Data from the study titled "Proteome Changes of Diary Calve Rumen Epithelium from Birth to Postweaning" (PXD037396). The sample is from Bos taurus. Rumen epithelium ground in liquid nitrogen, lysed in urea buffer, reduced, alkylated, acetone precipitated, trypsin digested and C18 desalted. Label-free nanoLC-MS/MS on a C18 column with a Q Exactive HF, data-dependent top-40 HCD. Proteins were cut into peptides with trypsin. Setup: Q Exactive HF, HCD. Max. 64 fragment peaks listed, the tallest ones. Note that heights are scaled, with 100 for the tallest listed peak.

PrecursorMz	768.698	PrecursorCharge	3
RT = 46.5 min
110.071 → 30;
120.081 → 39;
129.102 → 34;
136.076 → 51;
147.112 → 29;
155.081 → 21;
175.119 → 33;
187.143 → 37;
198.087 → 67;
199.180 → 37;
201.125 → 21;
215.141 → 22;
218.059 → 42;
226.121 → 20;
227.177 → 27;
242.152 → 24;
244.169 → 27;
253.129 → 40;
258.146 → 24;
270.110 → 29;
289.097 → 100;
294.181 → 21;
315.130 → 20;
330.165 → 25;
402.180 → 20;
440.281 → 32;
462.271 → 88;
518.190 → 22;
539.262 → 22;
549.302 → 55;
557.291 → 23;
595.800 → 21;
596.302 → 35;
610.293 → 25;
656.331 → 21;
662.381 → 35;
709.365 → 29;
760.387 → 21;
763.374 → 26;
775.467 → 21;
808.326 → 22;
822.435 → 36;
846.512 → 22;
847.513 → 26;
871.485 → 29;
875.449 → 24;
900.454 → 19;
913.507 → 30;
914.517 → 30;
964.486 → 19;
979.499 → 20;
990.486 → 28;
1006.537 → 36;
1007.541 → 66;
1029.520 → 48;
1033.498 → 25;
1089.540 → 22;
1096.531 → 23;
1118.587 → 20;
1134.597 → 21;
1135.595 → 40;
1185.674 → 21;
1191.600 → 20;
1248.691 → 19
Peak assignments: 129.102: y1-H2O | 147.112: y1 | 258.146: y2-NH3 | 539.262: b5-H2O | 656.331: b6 | 808.326: y6 | 900.454: b8 | 1029.520: b9
What it could be:
1) LGRDDVLMELGPSIEEDC(cam)QK	medium